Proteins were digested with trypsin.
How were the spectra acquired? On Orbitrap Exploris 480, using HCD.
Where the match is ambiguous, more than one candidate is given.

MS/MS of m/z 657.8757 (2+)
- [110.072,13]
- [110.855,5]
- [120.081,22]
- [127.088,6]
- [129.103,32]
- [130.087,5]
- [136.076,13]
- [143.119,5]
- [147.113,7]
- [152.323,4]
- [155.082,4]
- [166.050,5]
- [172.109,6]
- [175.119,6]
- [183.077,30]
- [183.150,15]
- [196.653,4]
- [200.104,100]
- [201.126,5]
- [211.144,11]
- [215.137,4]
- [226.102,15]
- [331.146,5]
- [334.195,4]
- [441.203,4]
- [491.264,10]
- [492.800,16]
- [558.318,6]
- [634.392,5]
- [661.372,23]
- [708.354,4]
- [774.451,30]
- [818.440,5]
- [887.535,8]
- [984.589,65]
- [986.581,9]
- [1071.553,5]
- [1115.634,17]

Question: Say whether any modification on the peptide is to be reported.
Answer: None.

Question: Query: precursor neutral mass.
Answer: In daltons, 1313.737, from (m/z − 1.00728) × 2.

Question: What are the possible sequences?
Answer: AQMPILGLGTWK - 90%

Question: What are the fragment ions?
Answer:
  129.103 y1-H2O
  130.087 y1-NH3
  147.113 y1
  172.109 a2
  183.077 b2-NH3
  183.150 int PI-CO
  200.104 b2
  211.144 int PI
  331.146 b3
  491.264 y4
  492.800 y9(2+)
  558.318 y10(2+)
  661.372 y6
  774.451 y7
  887.535 y8
  984.589 y9
  1115.634 y10

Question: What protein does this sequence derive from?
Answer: Aldo-keto reductase family 1 member B1 isoform X1 (AKR1B1, A0A6J0V4A6, Pogona vitticeps), residues 11 to 22.

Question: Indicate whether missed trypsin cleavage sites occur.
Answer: Zero missed sites.